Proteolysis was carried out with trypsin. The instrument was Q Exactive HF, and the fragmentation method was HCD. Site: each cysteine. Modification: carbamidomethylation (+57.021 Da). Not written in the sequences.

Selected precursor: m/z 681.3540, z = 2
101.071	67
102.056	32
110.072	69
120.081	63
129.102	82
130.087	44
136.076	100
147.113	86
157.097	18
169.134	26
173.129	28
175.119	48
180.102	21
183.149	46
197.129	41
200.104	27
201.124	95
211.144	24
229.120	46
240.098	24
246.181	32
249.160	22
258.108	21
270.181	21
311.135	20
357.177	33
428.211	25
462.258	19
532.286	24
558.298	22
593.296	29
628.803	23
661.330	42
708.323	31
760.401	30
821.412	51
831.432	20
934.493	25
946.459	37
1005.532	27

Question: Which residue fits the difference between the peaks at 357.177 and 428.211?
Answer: Delta = 71.034; match: alanine (A) (residue mass 71.037).

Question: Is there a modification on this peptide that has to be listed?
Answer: No, none to report.

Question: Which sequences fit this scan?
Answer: VEQAILDMSEVK [confident, 99%]

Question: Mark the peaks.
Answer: {"immonium Q": 101.071, "immonium E": 102.056, "y1-H2O": 129.102, "y1-NH3": 130.087, "y1": 147.113, "a2": 201.124, "b2": 229.120, "y2": 246.181, "b3": 357.177, "b4": 428.211, "y4": 462.258, "y10-H2O^2+": 558.298, "y5": 593.296, "y6": 708.323, "y7": 821.412, "y8": 934.493, "y9": 1005.532}

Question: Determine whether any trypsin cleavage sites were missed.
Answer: None.